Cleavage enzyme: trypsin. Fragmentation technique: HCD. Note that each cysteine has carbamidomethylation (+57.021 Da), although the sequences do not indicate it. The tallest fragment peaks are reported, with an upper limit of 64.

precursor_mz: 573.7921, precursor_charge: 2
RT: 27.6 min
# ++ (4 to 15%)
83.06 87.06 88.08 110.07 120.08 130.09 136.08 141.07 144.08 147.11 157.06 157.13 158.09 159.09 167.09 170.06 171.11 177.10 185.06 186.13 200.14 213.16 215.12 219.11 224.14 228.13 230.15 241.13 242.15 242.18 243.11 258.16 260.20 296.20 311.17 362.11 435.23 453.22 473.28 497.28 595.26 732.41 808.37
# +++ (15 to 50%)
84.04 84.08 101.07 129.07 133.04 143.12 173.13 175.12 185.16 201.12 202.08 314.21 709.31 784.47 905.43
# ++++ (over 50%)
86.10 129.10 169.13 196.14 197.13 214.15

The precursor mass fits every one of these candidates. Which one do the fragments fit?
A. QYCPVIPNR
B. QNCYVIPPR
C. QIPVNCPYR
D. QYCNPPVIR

C
For the b and y ions, the match counts are 1 for A, 2 for B, 8 for C and 1 for D.

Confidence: 0.99
Peak annotations:
- 84.04: imm(Q-NH3)
- 86.10: imm(L/I)
- 87.06: imm(N)
- 101.07: a1
- 133.04: imm(C(cam))
- 136.08: imm(Y)
- 158.09: y1-NH3
- 175.12: y1
- 214.15: a2
- 224.14: b2-H2O
- 242.15: b2
- 311.17: int. PVN
- 435.23: y3
- 453.22: y7 2+
- 595.26: y4
- 709.31: y5
- 808.37: y6
- 905.43: y7